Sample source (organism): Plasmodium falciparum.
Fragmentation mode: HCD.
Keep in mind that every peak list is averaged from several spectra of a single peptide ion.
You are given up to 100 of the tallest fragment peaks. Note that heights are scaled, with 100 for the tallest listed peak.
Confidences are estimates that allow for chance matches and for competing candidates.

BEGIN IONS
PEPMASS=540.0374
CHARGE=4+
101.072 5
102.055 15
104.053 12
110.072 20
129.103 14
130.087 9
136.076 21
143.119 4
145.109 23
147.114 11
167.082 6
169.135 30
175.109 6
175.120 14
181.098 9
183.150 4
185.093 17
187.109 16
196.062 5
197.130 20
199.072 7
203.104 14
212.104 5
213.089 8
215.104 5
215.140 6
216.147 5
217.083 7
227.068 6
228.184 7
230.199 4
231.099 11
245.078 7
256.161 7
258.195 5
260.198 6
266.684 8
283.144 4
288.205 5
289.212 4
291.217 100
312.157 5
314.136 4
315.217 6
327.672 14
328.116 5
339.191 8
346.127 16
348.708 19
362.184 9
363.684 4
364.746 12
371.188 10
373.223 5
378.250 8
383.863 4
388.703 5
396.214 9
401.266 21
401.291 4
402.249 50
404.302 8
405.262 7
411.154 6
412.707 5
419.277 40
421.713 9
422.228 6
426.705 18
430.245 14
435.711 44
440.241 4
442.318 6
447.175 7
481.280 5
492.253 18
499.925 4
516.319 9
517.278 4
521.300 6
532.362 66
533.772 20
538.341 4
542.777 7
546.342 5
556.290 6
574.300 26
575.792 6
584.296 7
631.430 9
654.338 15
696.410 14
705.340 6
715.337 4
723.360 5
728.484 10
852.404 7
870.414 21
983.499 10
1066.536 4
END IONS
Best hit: [iTRAQ4plex]-GHTVDSELTTEDPVIQK[iTRAQ4plex]
Probability correct: 0.99
Alternatives: none close
Calculated monoisotopic mass: 2156.1205 Da
Share of listed intensity explained: 69%
Bonds covered: 12 of 16
Order not fixed by the main ion series: G1-H2, V4-D5, T10-D12
Ion assignments: 101.072 (imm Q), 102.055 (imm E), 110.072 (imm H), 145.109 (whole tag), 169.135 (int. PV-28), 175.109 (int. TT-28), 185.093 (int. DP-28), 187.109 (int. VD-28), 197.130 (int. PV), 199.072 (int. SE-18), 203.104 (int. TT), 213.089 (int. DP), 215.104 (int. VD), 215.140 (int. LT), 217.083 (int. SE), 227.068 (int. ED-18), 231.099 (int. TE), 245.078 (int. ED), 266.684 (y3^2+), 291.217 (y1), 312.157 (int. DPV), 327.672 (b5^2+), 328.116 (int. TED-18), 339.191 (b2), 346.127 (int. TED), 362.184 (b6-18^2+), 364.746 (y5^2+), 371.188 (b6^2+), 401.266 (y2-18), 402.249 (y2-17), 419.277 (y2), 422.228 (b3-18), 426.705 (b7-18^2+), 435.711 (b7^2+), 440.241 (b3), 447.175 (int. TTED), 492.253 (b8^2+), 521.300 (b4-18), 532.362 (y3), 533.772 (b9-18^2+), 542.777 (b9^2+), 584.296 (b10-18^2+), 631.430 (y4), 654.338 (b5), 715.337 (b12^2+), 723.360 (b6-18), 728.484 (y5), 852.404 (b7-18), 870.414 (b7), 983.499 (b8), 1066.536 (b9-18)